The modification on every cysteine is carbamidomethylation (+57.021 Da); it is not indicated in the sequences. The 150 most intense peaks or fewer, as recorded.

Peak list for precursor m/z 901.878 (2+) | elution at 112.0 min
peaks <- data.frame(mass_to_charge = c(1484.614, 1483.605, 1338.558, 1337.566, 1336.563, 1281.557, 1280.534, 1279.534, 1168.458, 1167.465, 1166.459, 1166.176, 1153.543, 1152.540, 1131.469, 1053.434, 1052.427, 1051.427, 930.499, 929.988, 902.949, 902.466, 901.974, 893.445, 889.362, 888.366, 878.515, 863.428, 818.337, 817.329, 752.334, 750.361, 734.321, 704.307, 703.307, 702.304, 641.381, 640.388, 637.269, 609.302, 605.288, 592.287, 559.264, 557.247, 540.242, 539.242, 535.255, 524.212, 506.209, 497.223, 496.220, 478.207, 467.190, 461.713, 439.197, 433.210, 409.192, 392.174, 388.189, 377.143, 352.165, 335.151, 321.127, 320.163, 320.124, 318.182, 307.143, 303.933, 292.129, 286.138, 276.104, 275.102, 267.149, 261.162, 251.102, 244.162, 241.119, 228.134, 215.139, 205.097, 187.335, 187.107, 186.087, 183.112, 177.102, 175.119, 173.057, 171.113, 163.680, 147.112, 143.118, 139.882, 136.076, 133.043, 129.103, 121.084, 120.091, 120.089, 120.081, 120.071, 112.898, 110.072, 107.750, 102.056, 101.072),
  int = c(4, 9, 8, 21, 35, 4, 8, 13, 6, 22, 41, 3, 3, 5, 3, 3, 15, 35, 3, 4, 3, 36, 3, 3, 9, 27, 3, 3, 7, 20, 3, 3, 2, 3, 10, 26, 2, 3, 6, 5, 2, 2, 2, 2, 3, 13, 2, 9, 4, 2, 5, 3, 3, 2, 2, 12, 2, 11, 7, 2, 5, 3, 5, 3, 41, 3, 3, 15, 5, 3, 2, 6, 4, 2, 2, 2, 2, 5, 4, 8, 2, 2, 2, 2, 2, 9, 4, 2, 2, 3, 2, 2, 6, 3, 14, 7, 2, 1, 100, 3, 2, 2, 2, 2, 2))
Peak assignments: y1 = 175.119; y2 = 335.151; y3 = 392.174; y4 = 539.242; y5 = 702.304; y6 = 817.329; y7 = 888.366; y8 = 1051.427; y9 = 1166.459; y10 = 1279.534; y11 = 1336.563; y12 = 1483.605; b2 = 173.057; b3 = 320.124; b4 = 467.190; b5 = 524.212; b7 = 752.334; b5-H2O = 506.209; b7-H2O = 734.321; a3 = 292.129; a4 = 439.197; a5 = 496.220; int(GL-CO) = 143.118; int(GL) = 171.113; int(GF-CO) = 177.102; int(GF) = 205.097; int(GLD) = 286.138; int(FGL) = 318.182; int(GFF) = 352.165; int(FGLD) = 433.210; imm(F) = 120.081; imm(C(cam)) = 133.043; imm(Y) = 136.076; imm(F) M+1 = 121.084; b3 M+1 = 321.127; a5 M+1 = 497.223; y4 M+1 = 540.242; y5 M+1 = 703.307; y5 M+2 = 704.307; y6 M+1 = 818.337; y7 M+1 = 889.362; y8 M+1 = 1052.427; y8 M+2 = 1053.434; y9 M+1 = 1167.465; y9 M+2 = 1168.458; y10 M+1 = 1280.534; y11 M+1 = 1337.566; y11 M+2 = 1338.558; y12 M+1 = 1484.614
Proposed peptide: DGFFGLDYADYFGCR, very strong, 99%
Calculated monoisotopic mass: 1801.7406 Da; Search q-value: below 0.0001; Species: Mus musculus; Measured neutral mass: 1801.741 Da; Order not fixed by the main ion series: D1-G2

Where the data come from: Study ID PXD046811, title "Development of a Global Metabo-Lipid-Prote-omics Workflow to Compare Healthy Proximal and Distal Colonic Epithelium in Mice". The origin of the sample is Mus musculus. Sample conditions: genotype: wild type; health: healthy. Digest: trypsin. MS/MS on Q Exactive HF-X, fragmentation by HCD.